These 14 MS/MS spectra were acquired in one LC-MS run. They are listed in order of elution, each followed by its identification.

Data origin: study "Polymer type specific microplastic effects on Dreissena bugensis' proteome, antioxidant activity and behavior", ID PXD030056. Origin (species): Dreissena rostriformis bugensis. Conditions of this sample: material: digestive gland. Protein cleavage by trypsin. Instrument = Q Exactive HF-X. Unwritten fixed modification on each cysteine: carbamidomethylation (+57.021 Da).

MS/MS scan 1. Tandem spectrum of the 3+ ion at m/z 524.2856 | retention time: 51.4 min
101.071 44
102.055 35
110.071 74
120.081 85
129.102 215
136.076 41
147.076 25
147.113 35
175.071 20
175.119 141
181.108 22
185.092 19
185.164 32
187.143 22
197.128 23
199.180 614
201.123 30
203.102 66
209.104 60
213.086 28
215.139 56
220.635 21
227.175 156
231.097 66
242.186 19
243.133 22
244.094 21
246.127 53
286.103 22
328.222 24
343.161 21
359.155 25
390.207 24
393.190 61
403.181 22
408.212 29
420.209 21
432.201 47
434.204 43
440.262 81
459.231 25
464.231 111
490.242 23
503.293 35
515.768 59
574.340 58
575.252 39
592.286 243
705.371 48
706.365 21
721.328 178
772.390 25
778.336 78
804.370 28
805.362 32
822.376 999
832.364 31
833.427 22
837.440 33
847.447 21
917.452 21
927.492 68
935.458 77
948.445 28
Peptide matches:
1) SSEVLKPMMKPPAR (0.90)
Peaks accounted for:
ion	m/z
y1	175.119
y4	440.262
y4^2+	220.635
y8	927.492
b2	175.071
b4	403.181
b3-H2O	286.103
a2	147.076
immonium E	102.055

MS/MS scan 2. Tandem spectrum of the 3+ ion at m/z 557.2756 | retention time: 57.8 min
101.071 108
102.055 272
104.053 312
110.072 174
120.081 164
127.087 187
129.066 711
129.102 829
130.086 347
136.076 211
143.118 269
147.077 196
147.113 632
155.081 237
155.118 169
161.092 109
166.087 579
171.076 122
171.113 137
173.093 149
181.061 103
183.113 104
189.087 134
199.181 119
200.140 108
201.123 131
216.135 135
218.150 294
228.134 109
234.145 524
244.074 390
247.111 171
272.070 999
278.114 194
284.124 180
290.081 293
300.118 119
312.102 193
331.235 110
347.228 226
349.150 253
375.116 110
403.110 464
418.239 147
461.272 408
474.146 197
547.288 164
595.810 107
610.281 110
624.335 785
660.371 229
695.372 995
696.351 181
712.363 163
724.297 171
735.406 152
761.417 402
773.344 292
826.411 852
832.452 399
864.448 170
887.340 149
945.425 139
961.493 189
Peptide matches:
1) VM[Oxidation]TDQSKEFQEIAK (0.90)
Peaks accounted for:
ion	m/z
y1	147.113
y2	218.150
y3	331.235
y6	735.406
y7	864.448
y12^2+	712.363
b2	247.111
y1-H2O	129.102
y1-NH3	130.086
y2-H2O	200.140
y2-NH3	201.123
y10-NH3^2+	595.810
b2-CH4SO	183.113
immonium Q	101.071
immonium E	102.055
immonium M	104.053
immonium F	120.081
Probable co-eluting peptide: ECMAYNLSK (2+), giving y2 234.145, b2 290.081, y3 347.228, y4 461.272, y5 624.335, y6 695.372, y7 826.411

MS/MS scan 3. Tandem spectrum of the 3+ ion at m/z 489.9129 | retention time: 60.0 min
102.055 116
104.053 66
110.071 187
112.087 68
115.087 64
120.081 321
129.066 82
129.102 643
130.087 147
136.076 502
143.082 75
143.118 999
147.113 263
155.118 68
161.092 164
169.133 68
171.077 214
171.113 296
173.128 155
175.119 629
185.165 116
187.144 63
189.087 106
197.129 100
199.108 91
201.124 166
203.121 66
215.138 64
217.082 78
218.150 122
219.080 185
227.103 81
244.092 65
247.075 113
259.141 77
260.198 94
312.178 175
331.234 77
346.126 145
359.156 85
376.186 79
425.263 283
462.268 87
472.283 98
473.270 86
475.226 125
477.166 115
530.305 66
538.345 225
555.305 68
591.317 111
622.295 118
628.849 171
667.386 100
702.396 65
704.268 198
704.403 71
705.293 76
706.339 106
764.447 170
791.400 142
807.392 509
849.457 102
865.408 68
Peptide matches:
1) DMVKDDPELLHR (0.99)
Peaks accounted for:
ion	m/z
y1	175.119
y2	312.178
y3	425.263
y4	538.345
y5	667.386
y6	764.447
b2	247.075
a2	219.080
int. KDD	359.156
immonium E	102.055
immonium M	104.053
immonium H	110.071
immonium R-NH3	112.087

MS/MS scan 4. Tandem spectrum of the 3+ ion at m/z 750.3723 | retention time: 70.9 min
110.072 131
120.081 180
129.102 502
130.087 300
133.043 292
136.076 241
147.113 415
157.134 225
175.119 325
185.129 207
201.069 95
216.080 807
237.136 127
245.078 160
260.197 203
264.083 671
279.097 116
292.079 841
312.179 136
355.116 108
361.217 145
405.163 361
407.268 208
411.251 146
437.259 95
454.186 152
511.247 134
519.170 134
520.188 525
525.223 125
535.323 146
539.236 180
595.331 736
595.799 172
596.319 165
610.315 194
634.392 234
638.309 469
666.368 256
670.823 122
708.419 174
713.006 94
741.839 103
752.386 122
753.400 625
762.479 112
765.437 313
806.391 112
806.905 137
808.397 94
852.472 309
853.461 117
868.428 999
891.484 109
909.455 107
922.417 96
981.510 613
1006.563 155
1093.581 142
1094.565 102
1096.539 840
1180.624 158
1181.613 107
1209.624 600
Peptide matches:
1) LAGCHVIGTCSSDEKVQFLK (0.99)
Peaks accounted for:
ion	m/z
y1	147.113
y2	260.197
y3	407.268
y4	535.323
y5	634.392
y6	762.479
y8	1006.563
y9	1093.581
y10	1180.624
y11^2+	670.823
y14^2+	806.391
b2	185.129
b5	539.236
b6	638.309
b9	909.455
y1-H2O	129.102
y1-NH3	130.087
y7-H2O^2+	437.259
a2	157.134
a5	511.247
a6	610.315
int. GCH	355.116
int. GCHV	454.186
immonium H	110.072
immonium F	120.081
immonium C(cam)	133.043

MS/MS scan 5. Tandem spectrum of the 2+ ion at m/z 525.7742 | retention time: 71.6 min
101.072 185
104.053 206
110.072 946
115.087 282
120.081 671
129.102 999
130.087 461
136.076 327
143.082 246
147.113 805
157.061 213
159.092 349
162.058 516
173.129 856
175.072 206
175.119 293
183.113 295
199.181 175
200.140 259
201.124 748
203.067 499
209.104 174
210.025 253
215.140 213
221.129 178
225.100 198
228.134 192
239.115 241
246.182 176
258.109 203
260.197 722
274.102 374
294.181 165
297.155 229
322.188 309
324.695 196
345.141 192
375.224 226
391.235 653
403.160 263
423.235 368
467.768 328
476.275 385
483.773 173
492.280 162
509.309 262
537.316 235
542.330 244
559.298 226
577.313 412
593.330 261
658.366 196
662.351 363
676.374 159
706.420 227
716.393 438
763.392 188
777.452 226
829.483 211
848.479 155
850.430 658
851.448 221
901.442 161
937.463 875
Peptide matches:
1) SDAAITTPFK (0.99)
Peaks accounted for:
ion	m/z
y1	147.113
y2	294.181
y3	391.235
y4	492.280
y5	593.330
y6	706.420
y7	777.452
y8	848.479
b2	203.067
b3	274.102
b4	345.141
y1-H2O	129.102
y1-NH3	130.087
a2	175.072
int. DAA	258.109
immonium F	120.081

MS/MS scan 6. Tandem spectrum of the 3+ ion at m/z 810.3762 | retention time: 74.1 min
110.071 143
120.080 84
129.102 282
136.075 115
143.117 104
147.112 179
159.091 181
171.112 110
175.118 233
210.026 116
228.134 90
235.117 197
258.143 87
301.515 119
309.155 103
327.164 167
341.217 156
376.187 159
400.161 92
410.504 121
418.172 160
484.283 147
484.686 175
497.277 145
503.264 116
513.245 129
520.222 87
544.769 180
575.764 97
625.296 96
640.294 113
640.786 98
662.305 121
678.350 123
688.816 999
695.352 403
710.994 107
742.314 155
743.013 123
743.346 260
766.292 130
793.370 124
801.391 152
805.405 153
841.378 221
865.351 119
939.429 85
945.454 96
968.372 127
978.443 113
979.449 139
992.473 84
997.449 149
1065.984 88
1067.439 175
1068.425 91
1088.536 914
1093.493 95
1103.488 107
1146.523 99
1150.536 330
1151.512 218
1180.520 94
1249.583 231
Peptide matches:
1) MAPHCQQDVIVGNWDRPYDK (0.90)
Peaks accounted for:
ion	m/z
y1	147.112
y5	678.350
y6	793.370
y7	979.449
y8	1093.493
y9	1150.536
y9^2+	575.764
y10	1249.583
y10^2+	625.296
y18^3+	743.013
b8	968.372
b8^2+	484.686
b9	1067.439
b10	1180.520
b11^2+	640.294
y1-H2O	129.102
b7-H2O^2+	418.172
int. PHCQQD	766.292
immonium H	110.071
immonium Y	136.075
immonium W	159.091
y18^3+ isotope	743.346

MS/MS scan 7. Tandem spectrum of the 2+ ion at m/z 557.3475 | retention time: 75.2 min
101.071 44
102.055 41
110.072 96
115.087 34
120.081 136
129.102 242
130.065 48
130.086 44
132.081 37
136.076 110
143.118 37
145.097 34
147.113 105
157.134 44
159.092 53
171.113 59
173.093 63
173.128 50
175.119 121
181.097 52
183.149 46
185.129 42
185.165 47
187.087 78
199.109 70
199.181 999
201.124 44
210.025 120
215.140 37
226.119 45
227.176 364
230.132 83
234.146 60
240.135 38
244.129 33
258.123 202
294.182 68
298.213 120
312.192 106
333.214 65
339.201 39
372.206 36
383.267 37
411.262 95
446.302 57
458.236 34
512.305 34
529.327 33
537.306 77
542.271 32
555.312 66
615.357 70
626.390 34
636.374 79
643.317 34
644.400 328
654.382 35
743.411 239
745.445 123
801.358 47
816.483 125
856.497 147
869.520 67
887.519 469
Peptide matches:
1) LIAATPTLVSK (0.99)
Peaks accounted for:
ion	m/z
y1	147.113
y2	234.146
y3	333.214
y4	446.302
y6	644.400
y7	745.445
y8	816.483
y9	887.519
b2	227.176
b3	298.213
y1-H2O	129.102
y1-NH3	130.086
y6-H2O	626.390
y9-H2O	869.520
a2	199.181
int. AT-CO	145.097
int. IA-CO	157.134
int. TP-CO	171.113
int. AT	173.093
int. TP-H2O	181.097
int. IA	185.129
int. TP	199.109
int. TL	215.140
int. AAT-H2O	226.119
int. AAT	244.129
int. PTL-H2O	294.182
int. PTL	312.192
int. PTLV	411.262

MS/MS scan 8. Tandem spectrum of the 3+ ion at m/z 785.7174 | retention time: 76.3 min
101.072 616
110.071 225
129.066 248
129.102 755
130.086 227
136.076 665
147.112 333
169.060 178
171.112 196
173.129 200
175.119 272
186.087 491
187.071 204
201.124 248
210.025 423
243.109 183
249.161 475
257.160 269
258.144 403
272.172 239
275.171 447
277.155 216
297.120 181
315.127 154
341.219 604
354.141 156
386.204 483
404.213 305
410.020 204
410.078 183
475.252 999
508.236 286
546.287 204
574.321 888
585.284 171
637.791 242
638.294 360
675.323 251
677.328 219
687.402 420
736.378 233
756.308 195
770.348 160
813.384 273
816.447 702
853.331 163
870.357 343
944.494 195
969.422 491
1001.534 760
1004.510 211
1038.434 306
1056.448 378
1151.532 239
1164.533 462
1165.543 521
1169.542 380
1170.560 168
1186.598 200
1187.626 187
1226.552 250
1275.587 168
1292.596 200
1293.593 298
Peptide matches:
1) ADNGNFHNVSLGQGQEIVAEQK (0.99)
Peaks accounted for:
ion	m/z
y1	147.112
y2	275.171
y3	404.213
y4	475.252
y5	574.321
y6	687.402
y7	816.447
y8	944.494
y9	1001.534
y11	1186.598
b2	187.071
b7	756.308
b8	870.357
b9	969.422
b10	1056.448
b11	1169.542
b12	1226.552
b15^2+	770.348
y1-H2O	129.102
y1-NH3	130.086
y2-H2O	257.160
y2-NH3	258.144
y3-H2O	386.204
y11-NH3^2+	585.284
b2-H2O	169.060
b8-NH3	853.331
b10-H2O	1038.434
b11-H2O	1151.532
int. LG	171.112
int. SL-CO	173.129
int. GQ	186.087
int. SL	201.124
int. GQG	243.109
int. GQE-H2O	297.120
int. GQE	315.127
immonium Q	101.072
immonium H	110.071

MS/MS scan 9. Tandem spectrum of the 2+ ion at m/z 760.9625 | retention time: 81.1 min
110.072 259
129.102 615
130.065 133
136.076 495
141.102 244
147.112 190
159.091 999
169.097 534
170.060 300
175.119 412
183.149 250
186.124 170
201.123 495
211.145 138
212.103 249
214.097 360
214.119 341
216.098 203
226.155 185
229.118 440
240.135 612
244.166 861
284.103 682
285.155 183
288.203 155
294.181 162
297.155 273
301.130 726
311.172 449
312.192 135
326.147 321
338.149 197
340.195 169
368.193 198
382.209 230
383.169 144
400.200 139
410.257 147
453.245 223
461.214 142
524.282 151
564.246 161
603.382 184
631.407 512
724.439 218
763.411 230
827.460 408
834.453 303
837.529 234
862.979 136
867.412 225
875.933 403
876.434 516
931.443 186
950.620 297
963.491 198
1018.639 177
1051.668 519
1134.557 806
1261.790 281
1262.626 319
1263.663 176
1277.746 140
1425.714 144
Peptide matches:
1) TGTPITLLNRPIPK (0.99)
Peaks accounted for:
ion	m/z
y1	147.112
y2	244.166
y6	724.439
y7	837.529
y8	950.620
y9	1051.668
y11	1261.790
y11^2+	631.407
b12	1277.746
y1-H2O	129.102
y2-H2O	226.155

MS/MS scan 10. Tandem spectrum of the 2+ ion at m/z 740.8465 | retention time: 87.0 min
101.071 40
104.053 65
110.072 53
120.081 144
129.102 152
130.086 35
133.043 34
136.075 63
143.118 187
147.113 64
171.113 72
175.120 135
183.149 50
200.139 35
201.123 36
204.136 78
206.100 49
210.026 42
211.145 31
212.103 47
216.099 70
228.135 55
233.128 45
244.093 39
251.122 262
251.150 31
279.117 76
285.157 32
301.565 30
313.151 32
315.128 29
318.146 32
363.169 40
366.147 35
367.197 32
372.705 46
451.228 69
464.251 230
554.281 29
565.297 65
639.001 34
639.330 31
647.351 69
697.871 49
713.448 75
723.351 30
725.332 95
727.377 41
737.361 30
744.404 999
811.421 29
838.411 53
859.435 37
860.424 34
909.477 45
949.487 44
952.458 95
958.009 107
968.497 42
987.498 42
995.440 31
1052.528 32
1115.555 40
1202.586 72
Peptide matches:
1) MFSGAQDPPVFER (0.99)
Peaks accounted for:
ion	m/z
y1	175.120
y3	451.228
y5	647.351
y6	744.404
y6^2+	372.705
y7	859.435
y8	987.498
y10	1115.555
y11	1202.586
b2	279.117
b3	366.147
y6-NH3	727.377
a2	251.122
int. SGA	216.099
int. QD	244.093
int. AQD	315.128
int. FSGA	363.169
immonium Q	101.071
immonium M	104.053
immonium F	120.081
Probable co-eluting peptide: GLNPNTTDKDLVNLCTPYGK (3+), giving y1 147.113, b2 171.113, y2 204.136, b3 285.157, y3 367.197, y4 464.251, y5 565.297, y6 725.332, y7 838.411, y8 952.458

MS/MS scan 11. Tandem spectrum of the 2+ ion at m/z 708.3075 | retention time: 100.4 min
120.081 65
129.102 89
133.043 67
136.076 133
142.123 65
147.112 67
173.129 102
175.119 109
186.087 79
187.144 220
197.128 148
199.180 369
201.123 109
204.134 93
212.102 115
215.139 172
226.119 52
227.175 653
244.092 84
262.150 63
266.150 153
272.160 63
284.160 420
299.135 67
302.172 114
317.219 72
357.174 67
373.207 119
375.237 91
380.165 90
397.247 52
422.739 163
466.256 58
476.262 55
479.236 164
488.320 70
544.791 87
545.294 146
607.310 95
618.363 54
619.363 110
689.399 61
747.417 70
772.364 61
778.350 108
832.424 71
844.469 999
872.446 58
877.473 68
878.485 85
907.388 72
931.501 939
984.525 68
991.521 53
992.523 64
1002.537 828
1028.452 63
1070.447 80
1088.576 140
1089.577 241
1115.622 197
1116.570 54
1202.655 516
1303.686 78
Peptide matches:
1) ANMAEEYMPFGR (0.90)
Peaks accounted for:
ion	m/z
y1	175.119
y4	476.262
y8	1028.452
b2	186.087
immonium F	120.081
immonium Y	136.076
Probable co-eluting peptide: ITSLASPQMILSR (2+), giving b2 215.139, y2 262.150, b3 302.172, y3 375.237, y4 488.320, y5 619.363, y6 747.417, y7 844.469, y8 931.501, y9 1002.537, y10 1115.622, y11 1202.655

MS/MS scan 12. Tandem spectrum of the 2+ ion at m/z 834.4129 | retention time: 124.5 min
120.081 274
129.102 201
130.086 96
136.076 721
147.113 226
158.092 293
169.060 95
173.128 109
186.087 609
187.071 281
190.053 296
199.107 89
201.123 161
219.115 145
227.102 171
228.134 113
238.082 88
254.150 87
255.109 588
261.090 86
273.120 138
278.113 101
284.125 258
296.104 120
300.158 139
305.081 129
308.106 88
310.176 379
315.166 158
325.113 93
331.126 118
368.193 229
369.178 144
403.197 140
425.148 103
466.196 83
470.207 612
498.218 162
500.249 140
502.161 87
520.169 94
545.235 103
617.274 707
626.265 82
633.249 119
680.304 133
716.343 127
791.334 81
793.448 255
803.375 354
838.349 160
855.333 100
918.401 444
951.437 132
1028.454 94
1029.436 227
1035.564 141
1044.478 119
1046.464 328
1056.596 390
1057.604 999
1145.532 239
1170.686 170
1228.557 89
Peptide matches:
1) [Acetyl]-M[Oxidation]DSQILEPSLYSVK (0.90)
Peaks accounted for:
ion	m/z
y1	147.113
y7	793.448
y9	1035.564
b1	190.053
b2	305.081
b4	520.169
b5	633.249
y1-H2O	129.102
y1-NH3	130.086
b4-H2O	502.161
immonium Y	136.076

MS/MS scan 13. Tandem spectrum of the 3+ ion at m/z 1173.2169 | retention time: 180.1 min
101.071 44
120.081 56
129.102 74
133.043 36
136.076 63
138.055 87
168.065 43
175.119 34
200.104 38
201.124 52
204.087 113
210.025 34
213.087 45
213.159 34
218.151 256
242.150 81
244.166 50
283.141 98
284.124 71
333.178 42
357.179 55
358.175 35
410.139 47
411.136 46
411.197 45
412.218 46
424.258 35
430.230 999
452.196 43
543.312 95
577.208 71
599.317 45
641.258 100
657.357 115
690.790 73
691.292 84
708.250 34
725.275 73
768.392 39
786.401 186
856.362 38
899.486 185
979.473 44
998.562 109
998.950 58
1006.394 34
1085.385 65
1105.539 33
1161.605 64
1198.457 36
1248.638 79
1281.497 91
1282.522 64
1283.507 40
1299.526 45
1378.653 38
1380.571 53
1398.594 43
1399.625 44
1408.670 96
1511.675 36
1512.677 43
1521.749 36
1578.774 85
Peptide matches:
1) MGAGYNMMNDLTVIQATQGLCSYVIENIPDAK (0.99)
Peaks accounted for:
ion	m/z
y2	218.151
y3	333.178
y4	430.230
y5	543.312
y6	657.357
y7	786.401
y8	899.486
y9	998.562
y10	1161.605
y11	1248.638
y12	1408.670
y13	1521.749
y14	1578.774
b7	725.275
b10	1085.385
b11	1198.457
b12	1299.526
b13	1398.594
b14	1511.675
y1-H2O	129.102
y2-NH3	201.124
y4-H2O	412.218
y7-H2O	768.392
b6-NH3	577.208
b7-NH3	708.250
b12-H2O	1281.497
b13-H2O	1380.571
int. QA	200.104
int. PD	213.087
int. VI	213.159
int. IQ	242.150
int. PDA	284.124
int. IEN	357.179
int. ATQG	358.175
int. CSY	411.136
immonium Q	101.071
immonium C(cam)	133.043
immonium Y	136.076
b14 isotope	1512.677

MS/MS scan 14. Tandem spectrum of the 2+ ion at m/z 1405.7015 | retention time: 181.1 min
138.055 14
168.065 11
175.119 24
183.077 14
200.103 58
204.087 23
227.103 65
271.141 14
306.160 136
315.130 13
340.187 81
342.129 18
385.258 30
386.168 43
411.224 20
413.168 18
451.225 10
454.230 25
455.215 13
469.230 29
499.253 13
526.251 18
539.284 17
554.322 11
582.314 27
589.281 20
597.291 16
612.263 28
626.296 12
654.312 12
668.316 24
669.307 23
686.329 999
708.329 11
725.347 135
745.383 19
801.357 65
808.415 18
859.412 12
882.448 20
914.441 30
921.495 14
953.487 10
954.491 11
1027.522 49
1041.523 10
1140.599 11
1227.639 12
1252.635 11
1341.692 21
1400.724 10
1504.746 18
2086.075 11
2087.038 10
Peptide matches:
1) AQADPELP[Oxidation]LEELYNAIIIDPPADMR (0.99)
Peaks accounted for:
ion	m/z
y1	175.119
y2	306.160
y5	589.281
y6	686.329
y7	801.357
y8	914.441
y9	1027.522
y10	1140.599
y18	2086.075
b2	200.103
b3	271.141
b4	386.168
b6	612.263
b7	725.347
y6-H2O	668.316
y6-NH3	669.307
b2-NH3	183.077
b7-NH3	708.329
int. PE	227.103
int. QAD	315.130
int. PEL	340.187
int. DPE	342.129
int. ADPE	413.168
int. DPEL	455.215